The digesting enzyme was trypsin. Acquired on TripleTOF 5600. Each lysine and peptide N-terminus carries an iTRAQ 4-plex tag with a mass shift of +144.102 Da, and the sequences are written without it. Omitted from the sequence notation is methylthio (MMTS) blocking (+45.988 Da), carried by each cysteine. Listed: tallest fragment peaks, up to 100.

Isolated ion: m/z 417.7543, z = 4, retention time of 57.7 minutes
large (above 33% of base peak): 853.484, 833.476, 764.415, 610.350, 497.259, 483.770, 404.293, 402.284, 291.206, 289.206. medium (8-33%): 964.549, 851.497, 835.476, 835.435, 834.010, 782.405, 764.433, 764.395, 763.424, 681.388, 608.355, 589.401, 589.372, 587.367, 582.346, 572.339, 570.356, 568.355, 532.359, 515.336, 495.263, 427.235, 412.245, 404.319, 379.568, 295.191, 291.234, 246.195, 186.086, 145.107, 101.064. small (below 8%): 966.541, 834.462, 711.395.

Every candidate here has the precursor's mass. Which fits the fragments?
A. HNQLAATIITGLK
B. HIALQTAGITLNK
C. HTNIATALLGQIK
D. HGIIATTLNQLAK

C
Matched b and y ion counts: 1 for A, 0 for B, 10 for C and 0 for D.

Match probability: 0.99
What each peak is: 404.293 = y2, 497.259 = b3, 764.415 = b6-H2O, 610.350 = b4, 483.770 = b8++, 589.372 = y4, 427.235 = b7++, 681.388 = b5, 532.359 = y3, 582.346 = a4, 515.336 = y3-NH3, 835.435 = b7-H2O, 145.107 = cleaved tag, 572.339 = y4-NH3, 295.191 = y4++, 966.541 = b8